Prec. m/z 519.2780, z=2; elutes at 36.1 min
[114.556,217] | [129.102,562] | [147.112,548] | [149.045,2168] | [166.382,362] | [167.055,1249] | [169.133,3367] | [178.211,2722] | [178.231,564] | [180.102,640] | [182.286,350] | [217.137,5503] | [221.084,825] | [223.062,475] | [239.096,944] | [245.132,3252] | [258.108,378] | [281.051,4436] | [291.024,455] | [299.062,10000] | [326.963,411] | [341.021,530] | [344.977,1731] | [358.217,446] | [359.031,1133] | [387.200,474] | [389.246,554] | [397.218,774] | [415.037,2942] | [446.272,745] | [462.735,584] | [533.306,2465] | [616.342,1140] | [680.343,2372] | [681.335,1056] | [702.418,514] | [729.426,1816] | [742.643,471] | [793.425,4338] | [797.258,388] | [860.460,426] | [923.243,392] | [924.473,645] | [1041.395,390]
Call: LMLM(+15.99)SGK(+114.04)K
How sure: very high, 99%
Calculated mass: 1036.5409 Da
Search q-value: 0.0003
Organism: Homo sapiens
Precursor neutral mass: 1036.541 Da
Residues whose order the peaks leave open: none
Identified fragments:
* 217.137 = a2
* 793.425 = y6
* 245.132 = b2
* 533.306 = y4
* 680.343 = y5
* 729.426 = y6-64
* 616.342 = y5-64
* 397.218 = y6^2
* 446.272 = y3
* 924.473 = y7
* 462.735 = y7^2
* 129.102 = y1-18
* 389.246 = y2
* 147.112 = y1
* 387.200 = int(SGK(+114.04))
* 358.217 = b3

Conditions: Biological source: Homo sapiens. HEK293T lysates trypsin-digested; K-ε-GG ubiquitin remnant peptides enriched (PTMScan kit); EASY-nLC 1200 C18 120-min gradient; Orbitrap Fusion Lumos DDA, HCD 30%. Experimental condition: strain: HEK293T; material: cells; genotype: mysterin RZ finger mutant (H4509A) overexpression; extract: K-ε-GG ubiquitin remnant peptide enrichment. Digestion protease: trypsin. Mass spectrometer: Orbitrap Fusion Lumos. Fragmentation method: HCD.